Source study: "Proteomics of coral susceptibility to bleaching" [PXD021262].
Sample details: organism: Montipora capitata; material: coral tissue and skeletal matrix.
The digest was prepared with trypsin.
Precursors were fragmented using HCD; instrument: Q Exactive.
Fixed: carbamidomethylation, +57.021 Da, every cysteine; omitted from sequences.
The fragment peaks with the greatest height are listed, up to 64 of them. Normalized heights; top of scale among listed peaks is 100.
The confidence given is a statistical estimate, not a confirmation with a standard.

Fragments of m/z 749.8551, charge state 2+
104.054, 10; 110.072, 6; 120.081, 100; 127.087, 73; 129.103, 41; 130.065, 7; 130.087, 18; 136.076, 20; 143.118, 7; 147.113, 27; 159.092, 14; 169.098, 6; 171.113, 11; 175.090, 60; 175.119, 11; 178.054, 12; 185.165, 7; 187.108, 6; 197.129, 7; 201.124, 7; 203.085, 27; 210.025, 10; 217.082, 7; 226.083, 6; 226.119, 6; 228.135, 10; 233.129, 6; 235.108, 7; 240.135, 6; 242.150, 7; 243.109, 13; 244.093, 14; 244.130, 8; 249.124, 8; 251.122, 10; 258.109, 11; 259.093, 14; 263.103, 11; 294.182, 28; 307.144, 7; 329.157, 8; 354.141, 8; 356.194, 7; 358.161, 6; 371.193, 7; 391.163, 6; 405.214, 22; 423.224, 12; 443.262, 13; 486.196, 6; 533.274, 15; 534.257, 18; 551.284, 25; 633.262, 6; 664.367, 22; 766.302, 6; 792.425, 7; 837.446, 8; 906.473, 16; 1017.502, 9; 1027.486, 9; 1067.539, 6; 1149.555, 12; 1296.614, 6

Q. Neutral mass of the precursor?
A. 1497.696 Da, which is the difference m/z − 1.00728 multiplied by 2.

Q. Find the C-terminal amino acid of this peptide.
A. Residue: lysine (K).

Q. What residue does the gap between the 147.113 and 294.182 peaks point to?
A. For a gap of 147.069, the match is phenylalanine (F), with residue mass 147.068.

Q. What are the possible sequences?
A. AMFDQNQIQEFK, probability 99%

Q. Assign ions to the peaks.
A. imm M 104.054; imm F 120.081; y1-H2O 129.103; y1-NH3 130.087; y1 147.113; a2 175.090; b2 203.085; internal FD-CO 235.108; internal QI 242.150; internal QN 243.109; internal DQ 244.093; internal QE 258.109; internal FD 263.103; y2 294.182; internal NQI 356.194; internal IQE 371.193; internal FDQ 391.163; y3-H2O 405.214; y3 423.224; internal DQNQ 486.196; y4-H2O 533.274; y4-NH3 534.257; y4 551.284; y5 664.367; y6 792.425; y7 906.473; y8-NH3 1017.502; y9 1149.555; y10 1296.614

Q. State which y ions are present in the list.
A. y1, y2, y3, y4, y5, y6, y7, y9 and y10.